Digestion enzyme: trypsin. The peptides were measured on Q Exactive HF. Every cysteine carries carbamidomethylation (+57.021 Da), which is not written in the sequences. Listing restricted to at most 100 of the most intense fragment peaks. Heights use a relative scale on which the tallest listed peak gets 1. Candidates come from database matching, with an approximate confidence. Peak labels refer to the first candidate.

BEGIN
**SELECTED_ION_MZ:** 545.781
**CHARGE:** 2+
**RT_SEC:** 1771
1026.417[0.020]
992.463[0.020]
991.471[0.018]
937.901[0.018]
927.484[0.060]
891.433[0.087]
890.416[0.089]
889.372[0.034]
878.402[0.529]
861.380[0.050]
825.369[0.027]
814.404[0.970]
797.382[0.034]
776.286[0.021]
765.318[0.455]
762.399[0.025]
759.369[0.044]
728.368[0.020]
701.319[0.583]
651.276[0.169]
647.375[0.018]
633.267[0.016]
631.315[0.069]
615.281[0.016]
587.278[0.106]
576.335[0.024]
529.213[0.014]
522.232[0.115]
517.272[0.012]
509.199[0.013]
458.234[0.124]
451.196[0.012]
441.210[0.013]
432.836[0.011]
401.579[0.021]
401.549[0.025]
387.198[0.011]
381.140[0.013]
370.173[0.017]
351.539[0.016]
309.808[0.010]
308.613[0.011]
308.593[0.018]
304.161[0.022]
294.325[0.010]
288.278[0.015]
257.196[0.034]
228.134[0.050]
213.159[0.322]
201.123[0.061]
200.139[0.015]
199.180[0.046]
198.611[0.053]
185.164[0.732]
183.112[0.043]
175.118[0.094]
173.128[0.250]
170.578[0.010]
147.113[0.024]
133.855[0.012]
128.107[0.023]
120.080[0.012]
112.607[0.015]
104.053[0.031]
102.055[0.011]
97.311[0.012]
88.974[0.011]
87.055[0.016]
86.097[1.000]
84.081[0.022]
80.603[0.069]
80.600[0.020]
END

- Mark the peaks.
  86.097 -> imm. L/I | 814.404 -> y7-CH4SO+ | 185.164 -> a2+ | 701.319 -> y6-CH4SO+ | 878.402 -> y7+ | 765.318 -> y6+ | 213.159 -> b2+ | 651.276 -> y5+ | 458.234 -> y4-CH4SO+ | 522.232 -> y4+ | 587.278 -> y5-CH4SO+ | 175.118 -> y1+ | 927.484 -> y8-CH4SO+ | 228.134 -> int(IN) | 861.380 -> y7-NH3+ | 104.053 -> imm. M | 304.161 -> y2+ | 633.267 -> y5-H2O+ | 87.055 -> imm. N | 200.139 -> int(IN-CO) | 451.196 -> y3+ | 102.055 -> imm. E | 387.198 -> y3-CH4SO+

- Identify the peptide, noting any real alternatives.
    VIINEAM(+15.99)ER (almost certain)
Further peaks fit a co-eluting peptide: VTMQNLNDR, 2+, precursor 545.77. Ions: 201.123 -> b2+ | 517.272 -> y4+ | 631.315 -> y5+ | 759.369 -> y6+ | 890.416 -> y7+